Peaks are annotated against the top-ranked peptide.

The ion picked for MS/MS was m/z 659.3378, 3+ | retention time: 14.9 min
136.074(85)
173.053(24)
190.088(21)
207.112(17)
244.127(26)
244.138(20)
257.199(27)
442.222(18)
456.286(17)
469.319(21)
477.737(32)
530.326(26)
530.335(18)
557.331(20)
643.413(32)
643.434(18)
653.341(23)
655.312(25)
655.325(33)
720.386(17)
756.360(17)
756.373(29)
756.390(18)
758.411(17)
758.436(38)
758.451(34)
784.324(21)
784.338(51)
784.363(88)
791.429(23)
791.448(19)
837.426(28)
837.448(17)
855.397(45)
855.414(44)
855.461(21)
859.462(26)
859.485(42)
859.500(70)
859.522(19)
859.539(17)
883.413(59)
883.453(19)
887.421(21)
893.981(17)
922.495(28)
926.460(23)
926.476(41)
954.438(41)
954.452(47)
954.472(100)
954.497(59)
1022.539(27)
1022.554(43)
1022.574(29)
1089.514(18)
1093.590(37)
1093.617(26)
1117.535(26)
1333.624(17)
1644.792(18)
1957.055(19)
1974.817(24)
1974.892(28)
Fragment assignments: y5 (530.326) | y6 +I (643.413) | y7 +D (758.436) | y8 +T (859.485) | y9 +Y (1022.554) | y10 +A (1093.590) | b6 (655.312) | b7 +E (784.363) | b8 +V (883.413) | b8^2 (442.222) | b9 +A (954.472) | b9^2 (477.737) | b10 +Y (1117.535) | b12 +TD (1333.624) | b15^2 +IKV (837.426) | b16^2 +I (893.981) | b17^2 +G (922.495) | y2-NH3 (173.053) | a7 (756.360) | a9 (926.476) | prec-H2O^3 (653.341) | int DIKV (456.286) | imm(Y) (136.074)
Candidate: GPERSQEVAYTDIKVIGN
Confidence: 99%
Lower-ranked matches: none in contention
Error: -4.8 ppm | Matched intensity: 44% | Bonds covered: 11 of 17 | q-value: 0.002 | From protein: Glycogen synthase kinase-3 alpha (GSK3A, P49840) | Position in protein: 110-127 | Organism: Homo sapiens | Precursor neutral mass: 1974.992 Da

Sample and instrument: In terms of species, the sample is from Homo sapiens. Recorded for this sample: run type: fraction series; strain: IHW09004; material: HLA-homozygous B lymphoblastoid cells; medium: RPMI with 15% fetal bovine serum and sodium pyruvate; extract: HLA-DQ-bound peptides (SPVL3 antibody affinity eluate); fraction: RP-HPLC fraction 20. Protease treatment was omitted before the peptides were measured. The data come from TripleTOF 5600.